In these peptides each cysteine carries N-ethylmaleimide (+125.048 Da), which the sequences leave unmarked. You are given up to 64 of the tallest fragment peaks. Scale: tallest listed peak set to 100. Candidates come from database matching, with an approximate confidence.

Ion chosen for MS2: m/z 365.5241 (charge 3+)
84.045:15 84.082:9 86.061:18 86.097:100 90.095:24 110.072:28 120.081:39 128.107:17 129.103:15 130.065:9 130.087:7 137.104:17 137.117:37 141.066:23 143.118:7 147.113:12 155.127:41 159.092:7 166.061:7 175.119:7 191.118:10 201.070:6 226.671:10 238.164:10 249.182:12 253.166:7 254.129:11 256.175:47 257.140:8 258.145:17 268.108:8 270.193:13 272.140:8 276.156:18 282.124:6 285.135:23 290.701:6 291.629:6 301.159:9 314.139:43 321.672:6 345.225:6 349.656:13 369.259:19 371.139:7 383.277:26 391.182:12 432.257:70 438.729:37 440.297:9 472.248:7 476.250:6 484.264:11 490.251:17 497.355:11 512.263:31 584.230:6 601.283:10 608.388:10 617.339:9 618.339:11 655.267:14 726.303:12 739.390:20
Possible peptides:
  AFHCAAITK[Label:13C(6)15N(2)]: secure
Chemical formula: C43[13C]6H75N11[15N]2O13S
Monoisotopic mass: 1093.5470 Da
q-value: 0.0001
From protein: transketolase (Tkt, Q9VHN7)
Protein positions: 226-234
Precursor neutral mass: 1093.550 Da
Residues the ladder does not order: none
Peaks accounted for:
86.097: immonium L/I
110.072: immonium H
120.081: immonium F
137.117: y1-H2O
155.127: y1
191.118: a2
238.164: y2-H2O
256.175: y2
369.259: y3
371.139: int(CAA)
438.729: y7 2+
440.297: y4
512.263: y8 2+
584.230: b4
655.267: b5
726.303: b6
739.390: y6

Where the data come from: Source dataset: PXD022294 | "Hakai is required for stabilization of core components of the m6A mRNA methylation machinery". This one is from Drosophila melanogaster. The protease here was trypsin. Instrument: Q Exactive Plus (fragmentation by HCD).